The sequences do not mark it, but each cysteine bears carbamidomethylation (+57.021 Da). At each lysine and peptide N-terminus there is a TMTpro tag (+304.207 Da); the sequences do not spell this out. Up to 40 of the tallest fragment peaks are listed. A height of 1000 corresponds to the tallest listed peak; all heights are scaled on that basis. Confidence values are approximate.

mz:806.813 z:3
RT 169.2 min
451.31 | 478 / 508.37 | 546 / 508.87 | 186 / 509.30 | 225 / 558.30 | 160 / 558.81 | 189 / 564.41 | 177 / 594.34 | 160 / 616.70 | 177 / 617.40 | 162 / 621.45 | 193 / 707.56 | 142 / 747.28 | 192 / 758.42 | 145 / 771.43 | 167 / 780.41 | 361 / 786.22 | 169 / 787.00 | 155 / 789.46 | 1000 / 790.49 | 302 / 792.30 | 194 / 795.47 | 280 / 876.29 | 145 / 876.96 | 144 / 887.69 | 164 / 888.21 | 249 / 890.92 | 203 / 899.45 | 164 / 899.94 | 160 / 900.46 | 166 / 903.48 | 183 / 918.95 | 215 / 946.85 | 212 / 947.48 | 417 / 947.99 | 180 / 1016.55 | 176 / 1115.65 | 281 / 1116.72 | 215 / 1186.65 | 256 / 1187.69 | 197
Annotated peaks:
451.31,y1 +K
508.37,y2 +G
621.45,y3 +L
758.42,y12^2+
903.48,b5
1016.55,b6 +L
1115.65,b7 +V
1186.65,b8 +A
594.34,b8^2+
792.30,b12^2+
899.45,b14^2+ +NT
947.48,b15-H2O^2+ or b15-NH3^2+
1116.72,b7 M+1
1187.69,b8 M+1
Peptide call: WADLLLVAPLDANTLGK (high)
Modified residues: only the fixed ones | Formula: C100[13C]14H186N22[15N]4O30 | Calculated mass: 2417.4179 Da | Share of listed intensity explained: 38% | Protein match: Phosphopantothenoylcysteine decarboxylase (PPCDC, Q96CD2) | Residues: 94-110 | Taxon: Homo sapiens

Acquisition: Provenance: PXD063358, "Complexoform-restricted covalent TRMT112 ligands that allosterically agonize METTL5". Derived from Homo sapiens. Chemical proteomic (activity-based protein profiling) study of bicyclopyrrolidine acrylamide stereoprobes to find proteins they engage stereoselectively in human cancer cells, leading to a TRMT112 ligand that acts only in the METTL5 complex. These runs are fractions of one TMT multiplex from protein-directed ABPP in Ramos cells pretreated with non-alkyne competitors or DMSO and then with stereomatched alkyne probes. Sample conditions: strain: Ramos; material: cells; extract: streptavidin enrichment of probe-labelled proteins (protein-directed ABPP); method: TMT multiplex, MS3, Orbitrap; multiplexed conditions: DMSO or competitors FWG-1A, FWG-1B, FWG-2A, FWG-2B (50 µM, 3 h) followed by alkyne probes FWG-3A, FWG-3B, FWG-4A, FWG-4B (10 µM, 1 h); fraction: 10. Proteins were proteolysed with trypsin. The spectra were recorded with CID fragmentation. Expect fragment mass errors of up to 0.5 m/z.